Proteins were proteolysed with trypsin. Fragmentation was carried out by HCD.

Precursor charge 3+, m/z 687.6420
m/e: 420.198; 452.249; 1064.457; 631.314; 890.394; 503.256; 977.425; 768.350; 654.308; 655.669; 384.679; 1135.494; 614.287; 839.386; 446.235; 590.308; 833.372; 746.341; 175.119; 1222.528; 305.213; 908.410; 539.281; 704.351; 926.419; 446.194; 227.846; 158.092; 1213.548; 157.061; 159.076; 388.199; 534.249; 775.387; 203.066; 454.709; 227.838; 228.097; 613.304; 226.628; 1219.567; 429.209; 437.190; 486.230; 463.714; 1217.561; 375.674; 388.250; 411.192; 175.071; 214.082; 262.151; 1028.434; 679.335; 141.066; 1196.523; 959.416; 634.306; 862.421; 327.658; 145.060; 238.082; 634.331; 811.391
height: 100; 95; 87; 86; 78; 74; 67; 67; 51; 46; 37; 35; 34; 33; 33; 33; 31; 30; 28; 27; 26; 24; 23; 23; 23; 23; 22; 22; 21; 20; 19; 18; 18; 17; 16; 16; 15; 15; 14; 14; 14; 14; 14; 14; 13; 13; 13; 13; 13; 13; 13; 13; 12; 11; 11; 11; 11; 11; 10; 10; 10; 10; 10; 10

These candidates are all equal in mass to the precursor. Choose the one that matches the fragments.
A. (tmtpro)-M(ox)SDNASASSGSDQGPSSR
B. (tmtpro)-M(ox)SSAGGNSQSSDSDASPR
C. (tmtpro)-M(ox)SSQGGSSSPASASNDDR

A, namely (tmtpro)-M(ox)SDNASASSGSDQGPSSR. Ion matches (b and y): 18 for A, 4 for B and 4 for C.

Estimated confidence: 99%
Assignments:
141.066 int(AS-H2O)
145.060 int(SG)
157.061 int(SS-H2O)
158.092 y(1)-NH3
159.076 int(AS)
175.071 int(SS)
175.119 y(1)
203.066 int(SD)
262.151 y(2)
305.213 cleaved tag
429.209 y(4)-NH3
437.190 y(9)-NH3++
446.235 y(4)
452.249 b(1)
486.230 y(5)-NH3
503.256 y(5)
539.281 b(2)
590.308 b(3)-CH4SO
613.304 y(6)-H2O
614.287 y(6)-NH3
631.314 y(6)
654.308 b(3)
704.351 b(4)-CH4SO
746.341 y(7)
768.350 b(4)
775.387 b(5)-CH4SO
811.391 a(5)
833.372 y(8)
839.386 b(5)
862.421 b(6)-CH4SO
890.394 y(9)
908.410 b(6)-H2O
926.419 b(6)
959.416 y(10)-H2O
977.425 y(10)
1064.457 y(11)
1135.494 y(12)
1222.528 y(13)